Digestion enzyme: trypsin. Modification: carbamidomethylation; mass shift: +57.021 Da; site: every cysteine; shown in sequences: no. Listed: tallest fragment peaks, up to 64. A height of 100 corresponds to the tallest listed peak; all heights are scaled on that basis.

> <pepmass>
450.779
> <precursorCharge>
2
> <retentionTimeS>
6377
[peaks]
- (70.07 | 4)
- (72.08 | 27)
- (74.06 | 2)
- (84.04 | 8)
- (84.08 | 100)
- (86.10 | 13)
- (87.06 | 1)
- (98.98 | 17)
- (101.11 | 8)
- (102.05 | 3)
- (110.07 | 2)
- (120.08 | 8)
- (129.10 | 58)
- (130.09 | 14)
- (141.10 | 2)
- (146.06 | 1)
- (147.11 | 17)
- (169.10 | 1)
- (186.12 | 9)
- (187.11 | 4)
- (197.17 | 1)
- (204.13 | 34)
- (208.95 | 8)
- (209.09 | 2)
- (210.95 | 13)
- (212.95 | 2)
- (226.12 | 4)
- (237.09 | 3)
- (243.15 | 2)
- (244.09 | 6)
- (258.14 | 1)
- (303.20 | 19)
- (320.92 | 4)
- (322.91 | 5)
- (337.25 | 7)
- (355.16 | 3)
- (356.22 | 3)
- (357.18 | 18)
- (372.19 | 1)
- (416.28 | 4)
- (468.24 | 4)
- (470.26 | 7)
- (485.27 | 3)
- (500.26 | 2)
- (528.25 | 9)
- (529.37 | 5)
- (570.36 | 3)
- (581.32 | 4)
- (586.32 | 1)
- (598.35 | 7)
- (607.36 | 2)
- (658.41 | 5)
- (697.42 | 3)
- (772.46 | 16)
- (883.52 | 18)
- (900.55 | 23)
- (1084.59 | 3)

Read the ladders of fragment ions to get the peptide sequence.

The neutral mass is 899.543 Da for the 2+ precursor at m/z 450.779.

From the C-terminus, the y series, with water plus one proton (19.018) as its origin:
y1 147.11: +128.09 = K
y2 204.13: +57.02 = G
y3 303.20: +99.07 = V
y4 416.28: +113.08 = L/I
y5 529.37: +113.09 = L/I
y6 658.41: +129.04 = E
y7 772.46: +114.05 = N
Step from the final y ion to the whole peptide (MH+): 128.09 = K

b ladder as read from the N-terminus, with a proton (1.007) as the base:
b2 243.15: +242.14 = possibly E + L/I, or K + N (order not shown)
b3 372.19: +129.04 = E
b4 485.27: +113.08 = L/I
b5 598.35: +113.08 = L/I
b6 697.42: +99.07 = V
Remainder from the last b ion to MH+ minus water: 185.12 = possibly G + K (order not shown)

matched_peptide = KNELIVGK; calculated_mass = 899.544 Da. Caveat: nothing in these steps tells L from I.

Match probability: 99%
Fragment assignments: y1 at 147.11; y2 at 204.13; y3 at 303.20; y4 at 416.28; y5 at 529.37; y6 at 658.41; y7 at 772.46; b2 at 243.15; b3 at 372.19; b4 at 485.27; b5 at 598.35; b6 at 697.42; y1-H2O at 129.10; y1-NH3 at 130.09; y2-H2O at 186.12; y2-NH3 at 187.11; b2-NH3 at 226.12; b3-NH3 at 355.16; b4-NH3 at 468.24; b5-NH3 at 581.32; a1 at 101.11; a5 at 570.36; parent at 900.55; int ELI at 356.22; int NEL at 357.18; int NELI at 470.26; immonium V at 72.08; immonium E-H2O at 84.04; immonium K-NH3 at 84.08; immonium L/I at 86.10; immonium N at 87.06; immonium E at 102.05